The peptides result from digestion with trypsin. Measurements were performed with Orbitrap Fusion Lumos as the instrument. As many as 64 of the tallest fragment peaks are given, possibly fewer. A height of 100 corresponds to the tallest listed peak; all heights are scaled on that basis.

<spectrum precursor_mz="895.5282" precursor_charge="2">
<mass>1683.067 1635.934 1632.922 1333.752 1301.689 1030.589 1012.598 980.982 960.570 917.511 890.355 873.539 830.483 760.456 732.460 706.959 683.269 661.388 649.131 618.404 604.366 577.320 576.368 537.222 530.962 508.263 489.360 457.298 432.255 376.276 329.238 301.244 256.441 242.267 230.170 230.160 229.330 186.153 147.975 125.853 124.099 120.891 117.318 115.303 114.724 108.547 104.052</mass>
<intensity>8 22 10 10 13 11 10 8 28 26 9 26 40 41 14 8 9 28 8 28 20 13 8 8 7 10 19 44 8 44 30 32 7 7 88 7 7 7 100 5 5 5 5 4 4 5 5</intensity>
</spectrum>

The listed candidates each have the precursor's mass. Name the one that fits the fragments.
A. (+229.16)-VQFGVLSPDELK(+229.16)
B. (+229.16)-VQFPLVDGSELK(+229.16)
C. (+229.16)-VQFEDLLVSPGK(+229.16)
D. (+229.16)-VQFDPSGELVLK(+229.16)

A, which is (+229.16)-VQFGVLSPDELK(+229.16).

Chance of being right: 0.99
Assignments: y1 376.28; y2 489.36; y3 618.40; y5 830.48; y6 917.51; y7 1030.59; y10 1333.75; b1 329.24; b2 457.30; b3 604.37; b4 661.39; b5 760.46; b6 873.54; b7 960.57; b10 1301.69; a1 301.24; a3 576.37; a5 732.46; tag ion 230.17